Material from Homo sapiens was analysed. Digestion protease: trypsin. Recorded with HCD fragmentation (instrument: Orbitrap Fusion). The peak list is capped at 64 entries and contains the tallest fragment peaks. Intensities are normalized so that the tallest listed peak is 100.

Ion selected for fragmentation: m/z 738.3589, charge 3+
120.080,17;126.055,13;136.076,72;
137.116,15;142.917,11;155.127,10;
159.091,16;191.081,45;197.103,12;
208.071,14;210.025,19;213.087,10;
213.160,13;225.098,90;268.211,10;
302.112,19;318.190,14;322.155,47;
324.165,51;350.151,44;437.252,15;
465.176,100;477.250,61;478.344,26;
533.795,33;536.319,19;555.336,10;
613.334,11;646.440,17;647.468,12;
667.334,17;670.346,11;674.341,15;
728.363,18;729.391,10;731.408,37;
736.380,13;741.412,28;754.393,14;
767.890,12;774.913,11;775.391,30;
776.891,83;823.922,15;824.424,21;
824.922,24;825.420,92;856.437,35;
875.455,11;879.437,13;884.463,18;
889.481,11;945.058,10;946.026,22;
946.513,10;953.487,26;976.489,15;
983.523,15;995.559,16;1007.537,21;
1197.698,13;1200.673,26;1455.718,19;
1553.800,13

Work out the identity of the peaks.
155.127 -> y1 | 318.190 -> y2 | 674.341 -> y5 | 775.391 -> y6 | 1455.718 -> y12 | 728.363 -> y12++ | 776.891 -> y13++ | 825.420 -> y14++ | 350.151 -> b2 | 465.176 -> b3 | 137.116 -> y1-H2O | 767.890 -> y13-H2O++ | 322.155 -> a2 | 120.080 -> immonium F | 136.076 -> immonium Y | 159.091 -> immonium W

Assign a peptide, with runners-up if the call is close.
YWDVPPPGFEHITPMQYK(+8)
Match probability: 99%

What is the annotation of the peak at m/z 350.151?
m/z 350.151 is identified as b2, representing the first 2 residues (YW), charge 1+.

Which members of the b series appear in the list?
b2 and b3.